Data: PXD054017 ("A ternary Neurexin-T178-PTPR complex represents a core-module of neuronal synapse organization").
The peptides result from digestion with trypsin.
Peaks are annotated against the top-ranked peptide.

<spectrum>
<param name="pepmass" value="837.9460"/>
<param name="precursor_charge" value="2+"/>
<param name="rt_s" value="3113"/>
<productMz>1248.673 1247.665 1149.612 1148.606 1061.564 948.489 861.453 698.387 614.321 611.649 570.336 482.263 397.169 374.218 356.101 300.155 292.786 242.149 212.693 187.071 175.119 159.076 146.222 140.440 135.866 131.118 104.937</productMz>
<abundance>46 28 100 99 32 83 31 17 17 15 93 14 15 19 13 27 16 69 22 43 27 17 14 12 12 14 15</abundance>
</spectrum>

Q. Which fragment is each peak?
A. {"175.119": "y1 +R", "374.218": "y3 +AQ", "570.336": "y5 +PV", "698.387": "y6 +Q", "861.453": "y7 +Y", "948.489": "y8 +S", "1061.564": "y9 +L", "1148.606": "y10 +S", "1247.665": "y11 +V", "187.071": "b2 +GE", "300.155": "b3 +L", "614.321": "b6 +QVS", "159.076": "a2", "242.149": "int(LQ)", "1149.612": "y10 iso1"}

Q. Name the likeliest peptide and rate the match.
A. GELQVSLSYQPVAQR - 0.99

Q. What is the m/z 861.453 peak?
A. The signal at m/z 861.453 corresponds to y7, namely the last 7 residues (YQPVAQR), charge 1+.

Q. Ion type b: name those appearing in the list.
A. b2, b3 and b6.